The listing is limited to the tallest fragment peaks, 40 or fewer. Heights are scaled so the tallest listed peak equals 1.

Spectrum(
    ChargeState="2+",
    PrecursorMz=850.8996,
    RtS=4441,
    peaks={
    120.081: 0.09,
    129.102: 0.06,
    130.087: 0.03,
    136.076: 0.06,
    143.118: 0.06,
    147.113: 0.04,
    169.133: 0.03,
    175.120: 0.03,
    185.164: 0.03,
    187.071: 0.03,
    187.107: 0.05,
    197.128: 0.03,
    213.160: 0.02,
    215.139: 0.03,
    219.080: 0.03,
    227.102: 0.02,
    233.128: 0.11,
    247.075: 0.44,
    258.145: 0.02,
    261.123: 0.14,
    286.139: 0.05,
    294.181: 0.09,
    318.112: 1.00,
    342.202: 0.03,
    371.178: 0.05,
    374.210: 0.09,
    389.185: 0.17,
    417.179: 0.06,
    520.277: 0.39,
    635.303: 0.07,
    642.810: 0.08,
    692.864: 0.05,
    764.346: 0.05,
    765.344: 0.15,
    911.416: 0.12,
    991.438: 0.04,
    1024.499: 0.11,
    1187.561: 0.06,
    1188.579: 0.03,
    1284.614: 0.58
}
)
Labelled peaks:
ion	m/z
y1 +K	147.113
y2 +F	294.181
y4 +PE	520.277
y5 +D	635.303
y6 +E	764.346
y7 +F	911.416
y8 +L	1024.499
y9 +Y	1187.561
y10 +P	1284.614
y10 2+	642.810
b2 +MD	247.075
b3 +A	318.112
b4 +V	417.179
y1-H2O	129.102
y1-NH3	130.087
a2	219.080
a4	389.185
VP-CO internal	169.133
DA internal	187.071
VP internal	197.128
PE internal	227.102
PY-CO internal	233.128
PY internal	261.123
DAV internal	286.139
PYL internal	374.210
PYLFED internal	765.344
imm(F)	120.081
imm(Y)	136.076
Proposed sequence: MDAVPYLFEDPEFK - confident
Elemental formula: C80H113N15O24S | Calculated mass: 1699.7804 Da | Bonds covered: 11 of 13 | Observed mass: 1699.785 Da | Order taken from the database: M1-D2, P11-E12

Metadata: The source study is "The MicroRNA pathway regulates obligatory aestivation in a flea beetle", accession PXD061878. Sample origin: Psylliodes chrysocephalus. Experimental condition: material: whole body, adult females (pool of 4). Protein digestion was performed with trypsin. Fragmentation was carried out by HCD, with Q Exactive as the instrument.